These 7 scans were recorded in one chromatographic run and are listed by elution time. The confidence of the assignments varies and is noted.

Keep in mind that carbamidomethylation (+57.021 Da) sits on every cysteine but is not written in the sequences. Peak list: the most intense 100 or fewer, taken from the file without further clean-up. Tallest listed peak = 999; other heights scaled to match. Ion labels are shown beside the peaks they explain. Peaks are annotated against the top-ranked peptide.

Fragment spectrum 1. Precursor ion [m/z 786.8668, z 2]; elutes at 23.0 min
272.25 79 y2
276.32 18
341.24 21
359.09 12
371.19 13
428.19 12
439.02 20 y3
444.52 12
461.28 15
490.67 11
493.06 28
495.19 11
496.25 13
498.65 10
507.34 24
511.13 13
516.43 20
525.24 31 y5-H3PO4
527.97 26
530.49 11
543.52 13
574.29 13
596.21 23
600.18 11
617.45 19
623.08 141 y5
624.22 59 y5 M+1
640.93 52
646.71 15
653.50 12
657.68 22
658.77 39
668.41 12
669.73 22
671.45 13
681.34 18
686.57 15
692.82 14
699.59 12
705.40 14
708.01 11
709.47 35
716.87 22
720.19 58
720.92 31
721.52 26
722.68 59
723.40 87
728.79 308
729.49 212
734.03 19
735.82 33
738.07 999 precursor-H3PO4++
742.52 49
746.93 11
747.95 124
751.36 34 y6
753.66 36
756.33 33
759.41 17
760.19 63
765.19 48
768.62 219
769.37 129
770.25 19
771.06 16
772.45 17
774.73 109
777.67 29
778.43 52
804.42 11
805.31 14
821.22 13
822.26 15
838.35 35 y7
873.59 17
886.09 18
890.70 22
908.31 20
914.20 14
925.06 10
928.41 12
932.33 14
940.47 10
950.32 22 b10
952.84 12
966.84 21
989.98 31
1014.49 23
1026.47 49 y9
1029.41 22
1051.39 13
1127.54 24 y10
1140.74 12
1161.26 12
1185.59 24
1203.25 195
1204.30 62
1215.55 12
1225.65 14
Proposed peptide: ASVTSTSTSKPSS(+79.97)PR
Certainty: 0.95
Modified residues: phosphorylation on S13
Species: Mus musculus
Neutral mass: 1571.719 Da

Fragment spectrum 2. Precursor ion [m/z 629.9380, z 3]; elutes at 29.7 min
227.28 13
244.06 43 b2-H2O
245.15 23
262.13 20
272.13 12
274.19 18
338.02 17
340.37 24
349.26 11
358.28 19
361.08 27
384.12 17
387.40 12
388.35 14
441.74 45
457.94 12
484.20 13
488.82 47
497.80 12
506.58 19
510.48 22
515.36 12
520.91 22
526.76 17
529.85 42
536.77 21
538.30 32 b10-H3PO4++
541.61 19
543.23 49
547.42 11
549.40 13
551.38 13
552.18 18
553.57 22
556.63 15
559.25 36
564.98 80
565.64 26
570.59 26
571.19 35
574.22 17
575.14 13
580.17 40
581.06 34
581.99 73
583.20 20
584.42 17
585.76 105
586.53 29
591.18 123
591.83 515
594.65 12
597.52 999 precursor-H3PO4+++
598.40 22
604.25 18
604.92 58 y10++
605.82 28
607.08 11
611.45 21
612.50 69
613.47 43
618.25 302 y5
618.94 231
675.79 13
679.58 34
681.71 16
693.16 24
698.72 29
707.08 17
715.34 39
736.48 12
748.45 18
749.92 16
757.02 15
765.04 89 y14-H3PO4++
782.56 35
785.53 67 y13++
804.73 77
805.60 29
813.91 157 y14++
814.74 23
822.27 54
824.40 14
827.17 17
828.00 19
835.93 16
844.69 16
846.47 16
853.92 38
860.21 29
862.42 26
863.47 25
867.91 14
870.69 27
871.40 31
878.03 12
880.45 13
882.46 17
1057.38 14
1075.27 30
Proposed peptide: FNGGHS(+79.97)PTQS(+79.97)PEKTLK
Certainty: 0.90
Other contenders: FNGGHSPT(+79.97)QS(+79.97)PEKTLK - 0.10
The doubt is over which residue is modified.
Modified residues: phosphorylation on S6 and phosphorylation on S10
Species: Mus musculus
Neutral mass: 1886.792 Da

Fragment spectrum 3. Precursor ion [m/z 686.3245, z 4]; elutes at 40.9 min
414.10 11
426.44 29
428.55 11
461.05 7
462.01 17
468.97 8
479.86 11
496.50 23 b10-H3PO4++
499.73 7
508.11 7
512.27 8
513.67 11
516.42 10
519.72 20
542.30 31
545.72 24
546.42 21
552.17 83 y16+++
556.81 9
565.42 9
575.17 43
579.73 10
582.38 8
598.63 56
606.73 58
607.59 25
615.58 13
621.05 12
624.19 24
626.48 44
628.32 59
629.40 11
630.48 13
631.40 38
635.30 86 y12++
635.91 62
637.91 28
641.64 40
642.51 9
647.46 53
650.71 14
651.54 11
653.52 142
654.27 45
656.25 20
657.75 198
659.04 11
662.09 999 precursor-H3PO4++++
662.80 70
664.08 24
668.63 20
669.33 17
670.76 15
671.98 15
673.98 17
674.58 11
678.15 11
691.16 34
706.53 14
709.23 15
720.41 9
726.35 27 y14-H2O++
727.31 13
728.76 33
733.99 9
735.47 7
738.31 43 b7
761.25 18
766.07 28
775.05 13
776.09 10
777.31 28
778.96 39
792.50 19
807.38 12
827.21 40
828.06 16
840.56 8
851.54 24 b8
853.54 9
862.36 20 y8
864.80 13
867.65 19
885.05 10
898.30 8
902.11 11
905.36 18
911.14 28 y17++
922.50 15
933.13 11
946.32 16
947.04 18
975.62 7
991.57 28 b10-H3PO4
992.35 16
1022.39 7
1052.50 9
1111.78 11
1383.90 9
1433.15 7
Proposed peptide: AADRLPNLAS(+79.97)PSAEGPPRPS(+79.97)PGTAPR
Certainty: 0.80
Other contenders: AADRLPNLAS(+79.97)PSAEGPPRPSPGT(+79.97)APR - 0.15
The doubt is over which residue is modified.
Species: Mus musculus
Neutral mass: 2741.269 Da

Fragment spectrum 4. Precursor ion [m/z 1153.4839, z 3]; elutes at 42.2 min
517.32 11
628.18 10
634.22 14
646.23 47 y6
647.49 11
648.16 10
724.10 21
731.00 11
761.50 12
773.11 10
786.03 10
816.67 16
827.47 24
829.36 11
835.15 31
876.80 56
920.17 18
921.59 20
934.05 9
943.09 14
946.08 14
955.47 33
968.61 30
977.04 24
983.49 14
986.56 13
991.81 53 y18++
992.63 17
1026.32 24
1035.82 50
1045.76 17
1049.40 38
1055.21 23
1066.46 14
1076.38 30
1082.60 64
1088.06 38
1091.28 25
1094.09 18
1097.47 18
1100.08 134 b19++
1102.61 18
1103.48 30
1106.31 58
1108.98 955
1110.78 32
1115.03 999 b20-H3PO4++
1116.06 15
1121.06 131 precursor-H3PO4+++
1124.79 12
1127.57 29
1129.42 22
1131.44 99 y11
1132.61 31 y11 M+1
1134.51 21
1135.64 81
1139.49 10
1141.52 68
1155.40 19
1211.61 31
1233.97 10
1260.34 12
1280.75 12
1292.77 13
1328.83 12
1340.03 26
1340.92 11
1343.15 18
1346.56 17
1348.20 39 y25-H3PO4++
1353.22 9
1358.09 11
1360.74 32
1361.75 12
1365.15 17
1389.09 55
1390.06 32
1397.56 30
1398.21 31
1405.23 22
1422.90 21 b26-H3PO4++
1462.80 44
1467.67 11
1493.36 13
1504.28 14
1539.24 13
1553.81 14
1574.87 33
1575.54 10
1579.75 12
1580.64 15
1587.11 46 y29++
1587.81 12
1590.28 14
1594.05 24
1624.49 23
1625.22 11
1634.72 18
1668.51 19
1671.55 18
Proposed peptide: ERPLGLTNGAHYS(+79.97)PLTS(+79.97)DEEPGSEDEPSSAR
Certainty: 0.55
Other contenders: ERPLGLTNGAHYS(+79.97)PLT(+79.97)SDEEPGSEDEPSSAR - 0.25
The doubt is over which residue is modified.
Neutral mass: 3457.430 Da

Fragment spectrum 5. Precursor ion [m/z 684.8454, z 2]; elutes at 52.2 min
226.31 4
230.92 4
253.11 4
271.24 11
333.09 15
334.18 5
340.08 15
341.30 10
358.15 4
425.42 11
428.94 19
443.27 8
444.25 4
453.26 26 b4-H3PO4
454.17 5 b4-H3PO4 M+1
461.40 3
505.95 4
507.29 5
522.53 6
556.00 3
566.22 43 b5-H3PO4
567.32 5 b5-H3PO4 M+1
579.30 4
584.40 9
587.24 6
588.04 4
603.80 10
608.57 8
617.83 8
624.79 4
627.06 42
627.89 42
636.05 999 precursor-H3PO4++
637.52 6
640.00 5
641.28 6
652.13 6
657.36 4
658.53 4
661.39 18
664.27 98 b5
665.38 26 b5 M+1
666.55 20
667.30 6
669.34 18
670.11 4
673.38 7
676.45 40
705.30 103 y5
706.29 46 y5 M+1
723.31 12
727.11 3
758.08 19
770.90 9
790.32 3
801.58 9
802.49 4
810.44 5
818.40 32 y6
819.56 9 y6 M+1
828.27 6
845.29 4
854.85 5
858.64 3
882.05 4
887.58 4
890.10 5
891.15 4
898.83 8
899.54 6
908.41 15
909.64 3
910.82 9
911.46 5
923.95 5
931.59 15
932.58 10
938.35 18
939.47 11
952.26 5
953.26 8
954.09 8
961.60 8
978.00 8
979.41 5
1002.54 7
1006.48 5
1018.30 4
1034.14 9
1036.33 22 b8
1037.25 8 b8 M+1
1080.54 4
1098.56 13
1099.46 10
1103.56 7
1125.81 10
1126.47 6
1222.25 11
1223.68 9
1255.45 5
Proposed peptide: RNS(+79.97)LLPFQWK
Certainty: 0.99
Modified residues: phosphorylation on S3
Species: Mus musculus
Neutral mass: 1367.676 Da

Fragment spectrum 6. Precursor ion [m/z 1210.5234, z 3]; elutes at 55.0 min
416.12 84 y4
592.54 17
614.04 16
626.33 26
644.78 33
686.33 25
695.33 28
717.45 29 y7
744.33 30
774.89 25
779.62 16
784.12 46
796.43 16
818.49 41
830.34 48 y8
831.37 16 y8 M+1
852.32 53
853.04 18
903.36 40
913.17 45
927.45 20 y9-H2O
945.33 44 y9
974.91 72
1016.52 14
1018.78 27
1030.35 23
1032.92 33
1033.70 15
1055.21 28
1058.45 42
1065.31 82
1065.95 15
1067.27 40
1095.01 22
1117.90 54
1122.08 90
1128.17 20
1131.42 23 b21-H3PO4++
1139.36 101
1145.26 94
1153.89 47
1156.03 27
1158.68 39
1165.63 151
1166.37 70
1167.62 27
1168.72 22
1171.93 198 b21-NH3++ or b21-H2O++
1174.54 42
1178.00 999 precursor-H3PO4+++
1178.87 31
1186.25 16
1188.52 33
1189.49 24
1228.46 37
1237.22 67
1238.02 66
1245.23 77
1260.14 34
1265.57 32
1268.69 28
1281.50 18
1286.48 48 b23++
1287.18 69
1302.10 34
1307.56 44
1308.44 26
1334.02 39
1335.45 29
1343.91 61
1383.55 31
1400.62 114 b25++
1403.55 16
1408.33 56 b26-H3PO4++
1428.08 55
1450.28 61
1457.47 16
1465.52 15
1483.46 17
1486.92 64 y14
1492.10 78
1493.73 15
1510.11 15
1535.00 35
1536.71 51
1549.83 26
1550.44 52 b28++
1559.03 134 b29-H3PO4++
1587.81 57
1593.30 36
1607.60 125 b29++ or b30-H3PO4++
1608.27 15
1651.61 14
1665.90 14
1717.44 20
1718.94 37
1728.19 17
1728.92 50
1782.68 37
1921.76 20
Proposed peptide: GKDET(+79.97)DS(+79.97)PTVHLGLDSDSESELVIDLGEDPSGR
Certainty: 0.10
Other contenders: GKDETDSPTVHLGLDS(+79.97)DS(+79.97)ESELVIDLGEDPSGR - 0.10; GKDETDSPTVHLGLDS(+79.97)DSES(+79.97)ELVIDLGEDPSGR - 0.10; GKDETDS(+79.97)PTVHLGLDS(+79.97)DSESELVIDLGEDPSGR - 0.10
The doubt is over which residue is modified.
Neutral mass: 3628.548 Da

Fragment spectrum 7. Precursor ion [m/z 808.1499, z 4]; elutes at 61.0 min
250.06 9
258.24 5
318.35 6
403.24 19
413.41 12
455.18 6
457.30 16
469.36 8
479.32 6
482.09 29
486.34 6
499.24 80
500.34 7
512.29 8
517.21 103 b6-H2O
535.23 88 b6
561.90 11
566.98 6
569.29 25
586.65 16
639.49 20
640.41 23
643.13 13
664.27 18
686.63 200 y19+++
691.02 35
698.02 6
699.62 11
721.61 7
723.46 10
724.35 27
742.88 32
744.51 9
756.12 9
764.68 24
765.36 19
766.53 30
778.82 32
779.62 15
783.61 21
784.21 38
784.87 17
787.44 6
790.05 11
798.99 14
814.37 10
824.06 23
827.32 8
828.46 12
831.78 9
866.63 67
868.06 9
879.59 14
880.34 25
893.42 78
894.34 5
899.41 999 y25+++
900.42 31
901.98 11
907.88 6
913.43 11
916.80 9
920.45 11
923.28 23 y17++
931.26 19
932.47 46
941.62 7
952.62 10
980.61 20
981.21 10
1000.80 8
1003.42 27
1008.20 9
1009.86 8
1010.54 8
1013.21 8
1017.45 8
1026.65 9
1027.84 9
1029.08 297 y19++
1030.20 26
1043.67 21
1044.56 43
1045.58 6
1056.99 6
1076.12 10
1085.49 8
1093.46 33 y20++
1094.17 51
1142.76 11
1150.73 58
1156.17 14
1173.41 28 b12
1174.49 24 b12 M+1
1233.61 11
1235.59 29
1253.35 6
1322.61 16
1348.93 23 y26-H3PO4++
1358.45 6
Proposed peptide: GFGSSVPEGLIEPDSMASAASALHLLS(+79.97)PRPR
Certainty: 0.85
Other contenders: GFGSSVPEGLIEPDSMASAAS(+79.97)ALHLLSPRPR - 0.10
The doubt is over which residue is modified.
Modified residues: phosphorylation on S27
Species: Mus musculus
Neutral mass: 3228.570 Da

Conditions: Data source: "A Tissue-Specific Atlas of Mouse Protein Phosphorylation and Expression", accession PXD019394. This sample is of Mus musculus origin. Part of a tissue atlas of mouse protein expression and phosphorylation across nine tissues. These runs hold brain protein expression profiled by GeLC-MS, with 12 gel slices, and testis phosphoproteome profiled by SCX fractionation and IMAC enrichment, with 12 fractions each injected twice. The digesting enzyme was trypsin. Instrument: LTQ Orbitrap, CID. Expect fragment mass errors of up to 0.5 m/z.